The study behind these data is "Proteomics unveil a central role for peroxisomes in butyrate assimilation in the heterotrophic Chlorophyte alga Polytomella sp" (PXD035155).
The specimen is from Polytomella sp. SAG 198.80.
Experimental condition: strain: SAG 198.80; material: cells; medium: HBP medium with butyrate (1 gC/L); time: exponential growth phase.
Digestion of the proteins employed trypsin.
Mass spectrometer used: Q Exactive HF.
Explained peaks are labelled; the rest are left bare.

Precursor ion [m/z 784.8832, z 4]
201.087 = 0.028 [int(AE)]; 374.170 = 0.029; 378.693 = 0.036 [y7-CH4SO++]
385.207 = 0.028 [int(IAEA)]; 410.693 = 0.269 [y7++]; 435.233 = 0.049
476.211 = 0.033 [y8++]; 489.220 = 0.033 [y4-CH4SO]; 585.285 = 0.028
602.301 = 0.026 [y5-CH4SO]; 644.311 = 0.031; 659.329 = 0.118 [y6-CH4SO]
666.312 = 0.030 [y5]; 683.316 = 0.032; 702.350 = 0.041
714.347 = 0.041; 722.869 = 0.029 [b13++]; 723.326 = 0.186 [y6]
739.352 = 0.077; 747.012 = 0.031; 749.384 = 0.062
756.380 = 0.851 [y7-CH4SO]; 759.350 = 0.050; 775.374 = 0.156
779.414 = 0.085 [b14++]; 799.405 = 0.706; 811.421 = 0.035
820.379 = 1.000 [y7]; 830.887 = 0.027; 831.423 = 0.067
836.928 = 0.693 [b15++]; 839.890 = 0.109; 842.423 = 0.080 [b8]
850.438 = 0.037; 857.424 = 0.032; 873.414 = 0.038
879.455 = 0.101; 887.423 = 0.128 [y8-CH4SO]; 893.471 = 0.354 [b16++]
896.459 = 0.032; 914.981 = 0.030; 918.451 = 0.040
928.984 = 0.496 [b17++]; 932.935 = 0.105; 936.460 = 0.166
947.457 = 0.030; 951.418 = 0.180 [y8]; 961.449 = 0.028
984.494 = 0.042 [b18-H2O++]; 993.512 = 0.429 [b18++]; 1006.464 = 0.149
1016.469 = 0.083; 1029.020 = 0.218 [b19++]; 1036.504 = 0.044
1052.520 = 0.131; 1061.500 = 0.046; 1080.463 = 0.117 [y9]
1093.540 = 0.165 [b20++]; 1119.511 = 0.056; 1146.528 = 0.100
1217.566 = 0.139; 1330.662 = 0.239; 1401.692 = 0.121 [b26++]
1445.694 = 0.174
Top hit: VKDIAEADFGRLELDLAEAEMPGLM[Oxidation]AC[Carbamidomethyl]R 90%
PTMs: oxidation on M25 and carbamidomethylation on C27; Error: -0.1 ppm; Share of listed intensity explained: 63%; Bond coverage: 13 of 27; Protein: Adenosylhomocysteinase (PPAR00522_LOCUS1099, A0A7S0UR49); Position in protein: 16-43; Neutral mass: 3135.504 Da; Residues whose order the peaks leave open: V1-D8, F9-E13, L24-A26, C27-R28